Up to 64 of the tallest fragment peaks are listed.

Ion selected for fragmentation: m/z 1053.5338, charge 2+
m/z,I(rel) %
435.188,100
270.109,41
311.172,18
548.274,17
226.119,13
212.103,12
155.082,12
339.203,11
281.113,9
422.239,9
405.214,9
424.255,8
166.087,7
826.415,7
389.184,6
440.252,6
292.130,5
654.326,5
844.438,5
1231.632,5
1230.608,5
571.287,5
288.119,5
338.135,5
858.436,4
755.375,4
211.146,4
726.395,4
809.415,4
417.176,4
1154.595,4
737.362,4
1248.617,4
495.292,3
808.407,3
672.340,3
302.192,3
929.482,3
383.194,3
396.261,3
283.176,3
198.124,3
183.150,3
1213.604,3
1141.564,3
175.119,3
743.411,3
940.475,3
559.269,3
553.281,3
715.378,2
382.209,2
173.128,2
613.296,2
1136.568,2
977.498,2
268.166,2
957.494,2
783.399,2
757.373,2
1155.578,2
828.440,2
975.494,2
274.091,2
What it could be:
1. QYLPQLTMTTAPNVLPGDF 0.99
Molecular formula: C96H148N22O29S; Monoisotopic mass: 2105.0503 Da; Precursor error: +1.3 ppm; Share of listed intensity explained: 72%; Order taken from the database: Q1-Y2, P4-L6, T7-M8, P12-V14
Interpreted peaks:
y4: 435.188
internal PGD: 270.109
internal PNV: 311.172
y5: 548.274
internal PQ: 226.119
internal PN: 212.103
internal PG: 155.082
internal LPQ: 339.203
y2: 281.113
b3: 405.214
internal PNVL: 424.255
y1: 166.087
internal PQLT: 440.252
b2: 292.130
b11-H2O: 1230.608
y3: 338.135
y8: 858.436
internal LP: 211.146
y4-H2O: 417.176
internal PQLTMT: 672.340
y9: 929.482
internal LPGD: 383.194
internal PQ-CO: 198.124
internal LP-CO: 183.150
b6: 743.411
internal APNV: 382.209
b5-NH3: 613.296
internal LPG: 268.166
b8-H2O: 957.494
b8: 975.494

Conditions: Sample organism: Ursus arctos arctos. Experimental condition: material: blood plasma (EDTA); extract: 50K MWCO filter permeate. Proteolysis was carried out with trypsin. Data were collected with HCD fragmentation on Q Exactive HF.